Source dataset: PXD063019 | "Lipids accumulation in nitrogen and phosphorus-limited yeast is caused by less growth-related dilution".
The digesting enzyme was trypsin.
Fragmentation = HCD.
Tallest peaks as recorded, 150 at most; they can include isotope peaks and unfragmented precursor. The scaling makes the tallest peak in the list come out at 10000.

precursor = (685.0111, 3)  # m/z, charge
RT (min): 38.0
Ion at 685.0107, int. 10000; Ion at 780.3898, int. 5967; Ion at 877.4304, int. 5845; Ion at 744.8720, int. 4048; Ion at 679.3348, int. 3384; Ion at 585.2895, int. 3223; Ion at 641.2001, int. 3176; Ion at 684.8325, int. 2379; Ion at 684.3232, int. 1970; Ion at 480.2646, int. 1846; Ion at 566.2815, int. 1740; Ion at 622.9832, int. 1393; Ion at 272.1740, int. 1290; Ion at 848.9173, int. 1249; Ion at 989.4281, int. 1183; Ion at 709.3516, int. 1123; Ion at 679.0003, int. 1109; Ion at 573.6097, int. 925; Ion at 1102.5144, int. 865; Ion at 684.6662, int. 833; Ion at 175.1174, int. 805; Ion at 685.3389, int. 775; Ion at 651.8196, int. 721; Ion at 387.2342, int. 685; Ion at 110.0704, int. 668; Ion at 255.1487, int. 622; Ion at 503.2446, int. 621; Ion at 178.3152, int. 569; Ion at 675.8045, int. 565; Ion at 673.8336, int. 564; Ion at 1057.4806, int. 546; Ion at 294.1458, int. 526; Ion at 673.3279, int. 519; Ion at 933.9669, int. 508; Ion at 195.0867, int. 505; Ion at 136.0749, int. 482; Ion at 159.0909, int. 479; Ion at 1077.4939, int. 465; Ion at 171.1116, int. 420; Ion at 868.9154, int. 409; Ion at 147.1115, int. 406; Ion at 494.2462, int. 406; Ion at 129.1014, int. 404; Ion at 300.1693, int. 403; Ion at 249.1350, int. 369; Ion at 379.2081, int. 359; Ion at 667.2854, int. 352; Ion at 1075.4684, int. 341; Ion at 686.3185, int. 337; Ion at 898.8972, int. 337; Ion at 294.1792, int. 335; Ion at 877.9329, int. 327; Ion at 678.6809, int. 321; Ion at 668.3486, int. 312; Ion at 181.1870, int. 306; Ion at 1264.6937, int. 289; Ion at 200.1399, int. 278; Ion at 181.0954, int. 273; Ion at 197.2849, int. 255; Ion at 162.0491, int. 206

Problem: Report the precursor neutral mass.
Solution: 2052.011 Da [(m/z − 1.00728) × 3].

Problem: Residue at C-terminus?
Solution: R (arginine).

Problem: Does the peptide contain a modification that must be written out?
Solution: The answer is no.

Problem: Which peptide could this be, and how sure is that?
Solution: WLGHAAANGTDADRETIVR
How sure: 0.99

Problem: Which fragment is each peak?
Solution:
685.0107	parent+++
780.3898	y_15++
877.4304	y_17++
744.8720	y_14++
679.3348	parent-NH3+++
585.2895	y_17+++
480.2646	y_8++
566.2815	y_16+++
622.9832	y_18+++
272.1740	a_2+
848.9173	y_16++
709.3516	y_13++
679.0003	parent-H2O+++
175.1174	y_1+
685.3389	parent+++ isotope
387.2342	y_6++
110.0704	imm H
673.8336	y_12++
933.9669	y_18++
195.0867	int. GH
159.0909	imm W
171.1116	int. LG
868.9154	y_17-NH3++
494.2462	b_4+
300.1693	b_2+
379.2081	int. LGHA
877.9329	y_17++ isotope